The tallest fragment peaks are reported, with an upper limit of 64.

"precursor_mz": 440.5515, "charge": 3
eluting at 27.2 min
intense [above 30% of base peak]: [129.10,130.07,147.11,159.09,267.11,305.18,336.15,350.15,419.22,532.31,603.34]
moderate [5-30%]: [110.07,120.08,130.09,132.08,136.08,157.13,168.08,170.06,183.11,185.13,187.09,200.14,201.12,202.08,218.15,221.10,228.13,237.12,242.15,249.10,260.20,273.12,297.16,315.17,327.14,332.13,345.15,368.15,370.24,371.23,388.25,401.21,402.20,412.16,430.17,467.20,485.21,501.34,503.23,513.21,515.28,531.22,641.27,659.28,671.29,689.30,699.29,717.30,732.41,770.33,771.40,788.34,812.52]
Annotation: 147.11 [y1 +K] | 218.15 [y2 +A] | 305.18 [y3 +S] | 419.22 [y4 +N] | 532.31 [y5 +L] | 603.34 [y6 +A] | 267.11 [b2 +EH] | 368.15 [b3 +T] | 531.22 [b4 +Y] | 717.30 [b5 +W] | 788.34 [b6 +A] | 129.10 [y1-H2O] | 130.09 [y1-NH3] | 200.14 [y2-H2O] | 201.12 [y2-NH3] | 401.21 [y4-H2O] | 402.20 [y4-NH3] | 515.28 [y5-NH3] | 249.10 [b2-H2O] | 350.15 [b3-H2O] | 513.21 [b4-H2O] | 699.29 [b5-H2O] | 770.33 [b6-H2O] | 503.23 [a4] | 689.30 [a5] | 157.13 [internal-AL-CO] | 185.13 [internal-AL] | 202.08 [internal-NS] | 228.13 [internal-LN] | 273.12 [internal-NSA] | 297.16 [internal-LNS-H2O] | 315.17 [internal-LNS] | 110.07 [imm(H)] | 136.08 [imm(Y)] | 159.09 [imm(W)]
ID: EHTYWALNSAK
Confidence in the match: 0.99
Not ruled out: -
Mods: none
Calculated monoisotopic mass: 1318.6306 Da
Precursor error: +1.6 ppm
Bonds covered: 9 of 10
Observed mass: 1318.633 Da

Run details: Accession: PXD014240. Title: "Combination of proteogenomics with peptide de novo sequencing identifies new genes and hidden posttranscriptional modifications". Organism: Sordaria macrospora. Conditions of this sample: strain: R19027 (wild type); genotype: wild type; genome: PRJNA391581; material: mycelium; time: 7 days; medium: BMM liquid medium; method: trypsin digestion, pH 8. The sample was digested using trypsin.